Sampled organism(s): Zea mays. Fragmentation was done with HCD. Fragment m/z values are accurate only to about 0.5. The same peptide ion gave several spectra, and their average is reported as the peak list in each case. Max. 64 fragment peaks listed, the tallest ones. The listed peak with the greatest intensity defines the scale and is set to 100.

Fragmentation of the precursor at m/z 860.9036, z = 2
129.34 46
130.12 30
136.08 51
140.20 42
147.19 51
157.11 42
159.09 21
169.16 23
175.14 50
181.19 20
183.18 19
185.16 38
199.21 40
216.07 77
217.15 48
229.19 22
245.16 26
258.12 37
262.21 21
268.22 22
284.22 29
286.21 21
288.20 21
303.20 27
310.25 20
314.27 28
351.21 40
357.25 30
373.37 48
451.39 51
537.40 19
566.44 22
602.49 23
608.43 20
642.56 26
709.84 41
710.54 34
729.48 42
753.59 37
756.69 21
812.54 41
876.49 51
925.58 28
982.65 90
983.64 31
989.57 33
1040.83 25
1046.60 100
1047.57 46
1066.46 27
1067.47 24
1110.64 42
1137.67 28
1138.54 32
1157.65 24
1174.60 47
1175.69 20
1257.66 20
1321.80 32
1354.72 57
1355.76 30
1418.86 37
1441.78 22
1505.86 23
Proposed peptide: SQSPFQGLM(ox)YDYLR [confident]
PTMs: oxidation on M9; Cleavages seen: 12 of 13; Stretches of unproven order: S1-Q2
Peak assignments:
129.34 46 ?
130.12 30 ?
136.08 51 imm(Y)
140.20 42 ?
147.19 51 ?
157.11 42 y1-H2O
159.09 21 ?
169.16 23 ?
175.14 50 y1
181.19 20 ?
183.18 19 ?
185.16 38 ?
199.21 40 b2-NH3
216.07 77 b2
217.15 48 ?
229.19 22 ?
245.16 26 ?
258.12 37 ?
262.21 21 ?
268.22 22 ?
284.22 29 ?
286.21 21 b3-NH3
288.20 21 y2
303.20 27 b3
310.25 20 ?
314.27 28 ?
351.21 40 ?
357.25 30 ?
373.37 48 ?
451.39 51 y3
537.40 19 ?
566.44 22 y4
602.49 23 ?
608.43 20 ?
642.56 26 ?
709.84 41 y11 2+
710.54 34 ?
729.48 42 y5
753.59 37 y12 2+
756.69 21 ?
812.54 41 ?
876.49 51 y6
925.58 28 ?
982.65 90 ?
983.64 31 ?
989.57 33 y7
1040.83 25 ?
1046.60 100 y8
1047.57 46 y8 13C
1066.46 27 ?
1067.47 24 ?
1110.64 42 ?
1137.67 28 b10-H2O
1138.54 32 b10-NH3
1157.65 24 y9-NH3
1174.60 47 y9
1175.69 20 y9 13C
1257.66 20 ?
1321.80 32 y10
1354.72 57 ?
1355.76 30 ?
1418.86 37 y11
1441.78 22 ?
1505.86 23 y12